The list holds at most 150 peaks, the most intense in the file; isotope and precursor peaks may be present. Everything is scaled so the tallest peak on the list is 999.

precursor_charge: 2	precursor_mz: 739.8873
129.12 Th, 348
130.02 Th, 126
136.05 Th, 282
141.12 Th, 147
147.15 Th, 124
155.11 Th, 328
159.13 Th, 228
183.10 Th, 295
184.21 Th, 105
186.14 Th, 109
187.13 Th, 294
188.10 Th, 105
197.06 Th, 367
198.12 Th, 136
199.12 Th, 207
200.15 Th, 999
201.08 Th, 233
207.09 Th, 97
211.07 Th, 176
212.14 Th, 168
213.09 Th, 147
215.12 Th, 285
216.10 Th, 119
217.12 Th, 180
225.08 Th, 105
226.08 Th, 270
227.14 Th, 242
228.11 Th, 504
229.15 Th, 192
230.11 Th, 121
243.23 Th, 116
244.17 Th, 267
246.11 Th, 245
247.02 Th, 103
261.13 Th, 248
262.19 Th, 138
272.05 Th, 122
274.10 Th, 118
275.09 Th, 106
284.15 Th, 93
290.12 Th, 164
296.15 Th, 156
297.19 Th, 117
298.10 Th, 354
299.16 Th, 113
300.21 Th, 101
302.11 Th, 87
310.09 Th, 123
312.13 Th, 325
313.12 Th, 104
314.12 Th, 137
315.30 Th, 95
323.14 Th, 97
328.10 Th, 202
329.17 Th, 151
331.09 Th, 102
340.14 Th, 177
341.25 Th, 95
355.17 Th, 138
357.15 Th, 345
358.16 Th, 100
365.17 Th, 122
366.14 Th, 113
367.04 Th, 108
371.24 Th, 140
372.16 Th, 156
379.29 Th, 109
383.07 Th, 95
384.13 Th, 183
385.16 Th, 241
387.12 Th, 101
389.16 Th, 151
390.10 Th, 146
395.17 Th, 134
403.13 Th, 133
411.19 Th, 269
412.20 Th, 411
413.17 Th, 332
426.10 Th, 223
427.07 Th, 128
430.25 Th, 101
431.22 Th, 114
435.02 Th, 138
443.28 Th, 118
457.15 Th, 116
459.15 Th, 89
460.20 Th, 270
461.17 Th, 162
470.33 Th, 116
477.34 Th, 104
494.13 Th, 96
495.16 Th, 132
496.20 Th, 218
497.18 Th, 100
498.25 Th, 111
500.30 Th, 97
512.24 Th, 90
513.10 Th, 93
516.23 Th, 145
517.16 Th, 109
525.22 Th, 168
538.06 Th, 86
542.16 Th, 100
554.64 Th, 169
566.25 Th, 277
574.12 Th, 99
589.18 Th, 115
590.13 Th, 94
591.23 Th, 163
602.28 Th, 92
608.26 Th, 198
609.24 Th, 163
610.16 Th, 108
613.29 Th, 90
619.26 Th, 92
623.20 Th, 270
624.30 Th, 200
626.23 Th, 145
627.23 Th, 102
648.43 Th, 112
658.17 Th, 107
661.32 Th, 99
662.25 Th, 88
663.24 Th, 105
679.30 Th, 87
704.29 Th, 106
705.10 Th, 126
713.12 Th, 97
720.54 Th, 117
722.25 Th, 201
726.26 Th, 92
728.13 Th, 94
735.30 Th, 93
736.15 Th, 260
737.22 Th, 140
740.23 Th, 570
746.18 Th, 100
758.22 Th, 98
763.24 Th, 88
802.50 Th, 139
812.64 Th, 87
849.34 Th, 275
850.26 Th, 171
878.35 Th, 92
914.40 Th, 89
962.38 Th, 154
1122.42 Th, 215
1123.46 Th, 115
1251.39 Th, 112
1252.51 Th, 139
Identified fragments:
| m/z | ion |
|---|---|
| 147.15 | y_1 |
| 261.13 | y_2 |
| 389.16 | y_3 |
| 460.20 | y_4 |
| 623.20 | y_5 |
| 849.34 | y_7 |
| 228.11 | b_2 |
| 357.15 | b_3 |
| 517.16 | b_4 |
| 129.12 | y_1-H2O |
| 372.16 | y_3-NH3 |
| 211.07 | b_2-NH3 |
| 340.14 | b_3-NH3 |
| 613.29 | b_5-NH3 |
| 726.26 | b_6-NH3 |
| 200.15 | a_2 |
| 602.28 | a_5 |
| 136.05 | immonium Y |
| 358.16 | b_3 isotope |
| 850.26 | y_7 isotope |
First choice: NIEC(cam)IILYAQNK
Chance of being right: 99%
Lower-ranked matches: n/a
Calculated mass: 1477.7599 Da
Error: +0.1 ppm
Order taken from the database: N1-I2

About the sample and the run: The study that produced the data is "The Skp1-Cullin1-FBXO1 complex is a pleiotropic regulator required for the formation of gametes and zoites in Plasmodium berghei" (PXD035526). The sample comes from Plasmodium berghei anka. Sample conditions: strain: ANKA; extract: anti-HA co-immunoprecipitation. MS2 resolution: low (0.5 m/z tolerance).